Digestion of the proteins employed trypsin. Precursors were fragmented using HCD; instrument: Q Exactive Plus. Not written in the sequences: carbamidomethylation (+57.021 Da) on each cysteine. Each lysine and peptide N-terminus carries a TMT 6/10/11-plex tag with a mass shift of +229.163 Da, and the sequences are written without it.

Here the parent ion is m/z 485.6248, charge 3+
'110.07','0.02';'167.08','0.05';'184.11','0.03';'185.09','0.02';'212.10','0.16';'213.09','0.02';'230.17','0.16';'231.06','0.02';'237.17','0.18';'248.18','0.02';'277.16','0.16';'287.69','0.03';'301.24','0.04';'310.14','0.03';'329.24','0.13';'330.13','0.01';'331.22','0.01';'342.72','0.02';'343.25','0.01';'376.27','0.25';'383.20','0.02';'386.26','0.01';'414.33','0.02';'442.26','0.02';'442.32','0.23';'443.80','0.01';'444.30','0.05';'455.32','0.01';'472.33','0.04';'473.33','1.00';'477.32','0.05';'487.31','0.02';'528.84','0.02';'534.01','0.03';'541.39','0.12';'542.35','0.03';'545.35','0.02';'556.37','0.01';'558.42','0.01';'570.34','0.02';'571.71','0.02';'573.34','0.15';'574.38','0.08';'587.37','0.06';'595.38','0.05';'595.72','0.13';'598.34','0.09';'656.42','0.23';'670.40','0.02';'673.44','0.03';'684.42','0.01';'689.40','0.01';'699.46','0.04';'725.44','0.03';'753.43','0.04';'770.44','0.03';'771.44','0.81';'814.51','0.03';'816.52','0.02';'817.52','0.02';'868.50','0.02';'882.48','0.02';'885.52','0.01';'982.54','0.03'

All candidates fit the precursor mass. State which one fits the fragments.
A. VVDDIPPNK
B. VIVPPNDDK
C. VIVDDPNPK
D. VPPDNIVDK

Answer: C

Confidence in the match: 99%
Fragment assignments: 473.33 = y2, 771.44 = b5, 376.27 = y1, 442.32 = b2, 656.42 = b4, 237.17 = y2++, 230.17 = intact tag, 212.10 = int PN, 329.24 = b1, 541.39 = b3, 587.37 = y3, 753.43 = b5-H2O, 301.24 = a1, 184.11 = int PN-CO, 982.54 = b7, 414.33 = a2, 231.06 = int DD, 213.09 = int DP, 185.09 = int DP-CO, 868.50 = b6, 570.34 = y3-NH3, 342.72 = y4++, 330.13 = int VDD, 684.42 = y4, 455.32 = y2-H2O